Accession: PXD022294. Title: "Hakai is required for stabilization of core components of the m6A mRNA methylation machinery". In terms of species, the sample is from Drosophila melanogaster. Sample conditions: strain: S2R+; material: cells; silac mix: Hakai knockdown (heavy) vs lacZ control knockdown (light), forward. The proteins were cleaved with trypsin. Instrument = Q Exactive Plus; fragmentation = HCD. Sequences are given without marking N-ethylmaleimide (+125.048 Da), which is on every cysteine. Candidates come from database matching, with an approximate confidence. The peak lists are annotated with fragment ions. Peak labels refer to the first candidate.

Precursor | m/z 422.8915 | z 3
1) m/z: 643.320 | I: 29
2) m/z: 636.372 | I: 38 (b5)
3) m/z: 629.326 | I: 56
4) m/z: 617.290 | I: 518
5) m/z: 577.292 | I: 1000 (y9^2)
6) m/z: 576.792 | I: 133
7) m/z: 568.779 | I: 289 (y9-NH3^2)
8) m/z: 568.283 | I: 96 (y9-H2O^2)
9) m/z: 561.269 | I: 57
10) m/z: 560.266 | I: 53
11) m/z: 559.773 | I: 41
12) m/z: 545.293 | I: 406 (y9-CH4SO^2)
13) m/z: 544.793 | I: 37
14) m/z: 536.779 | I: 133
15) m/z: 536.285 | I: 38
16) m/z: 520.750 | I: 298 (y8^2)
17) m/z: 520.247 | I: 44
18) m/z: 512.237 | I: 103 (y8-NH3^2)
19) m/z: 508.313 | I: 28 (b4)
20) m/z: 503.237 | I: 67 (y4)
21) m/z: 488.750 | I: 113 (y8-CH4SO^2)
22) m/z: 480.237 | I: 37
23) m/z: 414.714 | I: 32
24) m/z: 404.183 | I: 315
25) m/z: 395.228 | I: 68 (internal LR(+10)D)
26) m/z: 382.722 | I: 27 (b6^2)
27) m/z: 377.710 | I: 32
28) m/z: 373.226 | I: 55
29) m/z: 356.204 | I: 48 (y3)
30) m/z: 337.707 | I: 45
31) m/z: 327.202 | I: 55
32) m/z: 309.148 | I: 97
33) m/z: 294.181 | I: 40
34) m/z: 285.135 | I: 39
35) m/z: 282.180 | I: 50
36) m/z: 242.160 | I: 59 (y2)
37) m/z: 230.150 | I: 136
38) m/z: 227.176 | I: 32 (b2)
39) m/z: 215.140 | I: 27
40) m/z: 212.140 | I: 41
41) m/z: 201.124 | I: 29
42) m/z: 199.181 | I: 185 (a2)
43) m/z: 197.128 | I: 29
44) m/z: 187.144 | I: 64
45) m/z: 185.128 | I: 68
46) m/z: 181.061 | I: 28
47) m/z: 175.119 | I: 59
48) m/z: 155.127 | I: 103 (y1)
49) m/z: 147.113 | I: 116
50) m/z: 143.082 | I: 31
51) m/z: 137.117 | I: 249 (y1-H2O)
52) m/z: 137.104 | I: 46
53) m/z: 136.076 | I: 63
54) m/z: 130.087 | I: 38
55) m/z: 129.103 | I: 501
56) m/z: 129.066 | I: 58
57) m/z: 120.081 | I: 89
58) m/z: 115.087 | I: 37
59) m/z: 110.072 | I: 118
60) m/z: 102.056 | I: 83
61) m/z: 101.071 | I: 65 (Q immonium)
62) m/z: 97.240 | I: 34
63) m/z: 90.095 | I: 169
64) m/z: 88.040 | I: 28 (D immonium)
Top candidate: ILR(+10)DQQM(ox)NSK(+8) - 99%
Modifications: a heavy SILAC label on R3, oxidation on M7 and a heavy SILAC label on K10
Theoretical neutral mass: 1265.6517 Da
Mass error: +0.8 ppm
Backbone bonds with an ion: 8 of 9
Protein match: Protein alan shepard (shep, Q8MSV2)
Stretches of unproven order: R3-D4